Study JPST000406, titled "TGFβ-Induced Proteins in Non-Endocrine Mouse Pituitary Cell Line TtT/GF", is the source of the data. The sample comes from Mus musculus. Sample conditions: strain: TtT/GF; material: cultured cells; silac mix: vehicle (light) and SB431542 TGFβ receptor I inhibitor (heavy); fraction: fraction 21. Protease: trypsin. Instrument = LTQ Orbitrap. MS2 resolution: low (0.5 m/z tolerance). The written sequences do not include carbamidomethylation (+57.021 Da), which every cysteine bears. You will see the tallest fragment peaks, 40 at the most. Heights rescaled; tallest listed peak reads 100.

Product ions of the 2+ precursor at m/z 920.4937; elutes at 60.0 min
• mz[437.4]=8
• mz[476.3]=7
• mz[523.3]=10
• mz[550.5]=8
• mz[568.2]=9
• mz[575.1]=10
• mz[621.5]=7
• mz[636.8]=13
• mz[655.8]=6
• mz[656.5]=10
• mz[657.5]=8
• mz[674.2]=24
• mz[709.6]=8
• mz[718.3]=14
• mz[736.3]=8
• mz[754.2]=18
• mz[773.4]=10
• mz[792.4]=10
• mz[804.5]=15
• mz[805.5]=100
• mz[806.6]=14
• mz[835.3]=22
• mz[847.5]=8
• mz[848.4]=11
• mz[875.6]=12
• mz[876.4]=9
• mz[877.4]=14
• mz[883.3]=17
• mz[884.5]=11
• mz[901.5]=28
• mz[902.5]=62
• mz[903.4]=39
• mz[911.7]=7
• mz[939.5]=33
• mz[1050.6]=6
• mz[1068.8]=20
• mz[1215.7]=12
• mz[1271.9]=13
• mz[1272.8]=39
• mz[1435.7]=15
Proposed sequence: GIYAYGFEK[Label:13C(6)]PSAIQQR[Label:13C(6)]
Confidence: secure
Alternative assignments: nothing close
Molecular formula: C72[13C]12H126N22O24
Theoretical neutral mass: 1838.9718 Da
Mass error: +0.6 ppm
Cleavages seen: 9 of 15
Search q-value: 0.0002
Matched peaks:
437.4  y3
550.5  y4
568.2  b5
621.5  y5
636.8  y11++ or b12-H2O++
709.6  y12-H2O++
718.3  y12++
754.2  y13++ or b7-H2O
805.5  y7
806.6  y7 13C
901.5  b8
911.7  precursor-H2O++
939.5  y8
1050.6  y9-H2O
1068.8  y9
1215.7  y10
1272.8  y11
1435.7  y12